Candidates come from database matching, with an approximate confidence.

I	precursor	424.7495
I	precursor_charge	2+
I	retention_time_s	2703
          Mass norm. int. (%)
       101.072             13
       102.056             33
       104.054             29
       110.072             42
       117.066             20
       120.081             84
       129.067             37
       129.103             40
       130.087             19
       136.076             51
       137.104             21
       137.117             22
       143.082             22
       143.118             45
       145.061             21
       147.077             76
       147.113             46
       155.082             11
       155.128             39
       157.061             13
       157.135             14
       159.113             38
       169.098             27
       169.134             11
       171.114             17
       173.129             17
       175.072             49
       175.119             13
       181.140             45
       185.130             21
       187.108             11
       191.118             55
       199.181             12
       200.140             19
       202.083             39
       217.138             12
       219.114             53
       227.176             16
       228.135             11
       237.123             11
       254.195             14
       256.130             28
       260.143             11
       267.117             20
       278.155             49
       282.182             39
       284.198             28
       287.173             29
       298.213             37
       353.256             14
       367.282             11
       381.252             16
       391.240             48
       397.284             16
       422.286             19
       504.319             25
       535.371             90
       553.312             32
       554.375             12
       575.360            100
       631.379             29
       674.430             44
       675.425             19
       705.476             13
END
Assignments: 104.054 (Imm-M) | 129.103 (y1-18) | 130.087 (y1-17) | 147.077 (a2) | 147.113 (y1) | 157.061 (b2-18) | 175.072 (b2) | 256.130 (b3-18) | 260.143 (y2-18) | 278.155 (y2) | 284.198 (int. VAI) | 298.213 (int. AIL) | 391.240 (y3) | 397.284 (int. VAIL) | 504.319 (y4) | 575.360 (y5) | 674.430 (y6)
Proposed peptide: SSVAILMK
Assignment confidence: very high, 99%
Next best: n/a
PTMs: none; Theoretical neutral mass: 847.4837 Da; Matched intensity: 34%; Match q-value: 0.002; Organism: Homo sapiens; Precursor neutral mass: 847.484 Da; Order not fixed by the main ion series: none

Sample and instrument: Taxon: Homo sapiens. Sample conditions: strain: SNU-16; material: cells; health: stomach cancer; fraction: fraction 6. Protein digestion was performed with trypsin. Acquisition: HCD on Q Exactive.